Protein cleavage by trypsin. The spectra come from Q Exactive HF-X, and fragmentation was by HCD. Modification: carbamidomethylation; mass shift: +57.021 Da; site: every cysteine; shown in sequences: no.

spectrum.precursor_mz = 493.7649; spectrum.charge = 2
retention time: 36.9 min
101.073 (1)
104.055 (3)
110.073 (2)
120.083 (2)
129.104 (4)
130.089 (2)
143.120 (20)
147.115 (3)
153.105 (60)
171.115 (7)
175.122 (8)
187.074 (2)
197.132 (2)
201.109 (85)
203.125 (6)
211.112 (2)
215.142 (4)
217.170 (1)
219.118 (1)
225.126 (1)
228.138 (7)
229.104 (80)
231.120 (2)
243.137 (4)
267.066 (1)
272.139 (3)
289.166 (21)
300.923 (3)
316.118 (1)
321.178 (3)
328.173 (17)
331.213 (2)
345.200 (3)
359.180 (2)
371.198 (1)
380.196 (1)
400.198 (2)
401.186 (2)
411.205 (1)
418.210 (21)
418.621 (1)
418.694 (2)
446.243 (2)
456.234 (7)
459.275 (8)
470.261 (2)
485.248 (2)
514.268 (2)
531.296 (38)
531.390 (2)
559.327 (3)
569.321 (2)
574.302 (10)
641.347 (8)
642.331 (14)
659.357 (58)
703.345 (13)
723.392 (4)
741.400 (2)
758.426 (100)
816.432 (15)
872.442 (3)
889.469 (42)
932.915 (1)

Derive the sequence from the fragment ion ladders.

The neutral mass calculated from the precursor m/z 493.7649 and charge 2+ is 985.515 Da.

y series, reading in from the C-terminus, initial value water plus a proton (19.018):
y1 175.122: +156.104 = R
y? 289.166: +114.044 = a gap consistent with N, or G + G
y? 418.210: +129.044 = E
y? 531.296: +113.086 = L/I
y? 659.357: +128.061 = Q
y? 758.426: +99.069 = V
y? 889.469: +131.043 = M
Final y -> MH+: 97.05 = P

b ladder as read from the N-terminus, with a proton (1.007) as the base:
b2 229.104: +228.097 = a gap that may be D + L/I, or E + V, or M + P, or N + N (this step gives no order)
b3 328.173: +99.069 = V
b4 456.234: +128.061 = Q
b5 569.321: +113.087 = L/I

So far the sequence reads PMVQLE[114.044 Da]R, with masses in place of the unread parts. Mass does not tell L from I, so L stands for either.

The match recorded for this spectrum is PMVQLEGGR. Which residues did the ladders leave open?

114.044: GG, 114.043 by calculation
The peptide's calculated mass is 985.502 Da.

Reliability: 0.99
Identified fragments: 101.073 [imm(Q)], 104.055 [imm(M)], 175.122 [y1], 187.074 [int EG], 201.109 [a2], 203.125 [int MV-CO], 215.142 [int LE-CO], 225.126 [int LE-H2O], 228.138 [int VQ], 229.104 [b2], 231.120 [int MV], 243.137 [int LE], 272.139 [y3-NH3], 289.166 [y3], 321.178 [y6-H2O^2], 328.173 [b3], 359.180 [int MVQ], 371.198 [int QLE], 400.198 [y4-H2O], 401.186 [y4-NH3], 418.210 [y4], 456.234 [b4], 485.248 [prec-NH3^2], 514.268 [y5-NH3], 531.296 [y5], 569.321 [b5], 641.347 [y6-H2O], 642.331 [y6-NH3], 659.357 [y6], 741.400 [y7-NH3], 758.426 [y7], 872.442 [y8-NH3], 889.469 [y8]